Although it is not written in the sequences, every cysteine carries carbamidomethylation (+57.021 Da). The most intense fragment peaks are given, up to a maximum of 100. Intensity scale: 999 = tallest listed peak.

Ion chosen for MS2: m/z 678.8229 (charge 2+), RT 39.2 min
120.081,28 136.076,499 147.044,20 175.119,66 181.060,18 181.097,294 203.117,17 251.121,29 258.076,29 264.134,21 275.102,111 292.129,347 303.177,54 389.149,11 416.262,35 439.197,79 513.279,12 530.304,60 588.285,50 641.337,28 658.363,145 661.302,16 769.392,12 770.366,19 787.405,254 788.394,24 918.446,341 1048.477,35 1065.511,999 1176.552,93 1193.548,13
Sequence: YQFMEQNLQR
Certainty: 99%
Intensity explained: 86%; Cleavages seen: 8 of 9; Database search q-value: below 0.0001; Protein's organism: Sordaria macrospora; Measured neutral mass: 1355.631 Da
Explained peaks:
1065.511 → y8
136.076 → immonium Y
292.129 → b2
918.446 → y7
787.405 → y6
658.363 → y5
275.102 → b2-NH3
1176.552 → y9-NH3
439.197 → b3
175.119 → y1
530.304 → y4
303.177 → y2
588.285 → y9-H2O^2
416.262 → y3
120.081 → immonium F
641.337 → y5-NH3
264.134 → a2
769.392 → y6-H2O
513.279 → y4-NH3
389.149 → internal-MEQ

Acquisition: The sample material stems from Sordaria macrospora. For digestion, trypsin was used.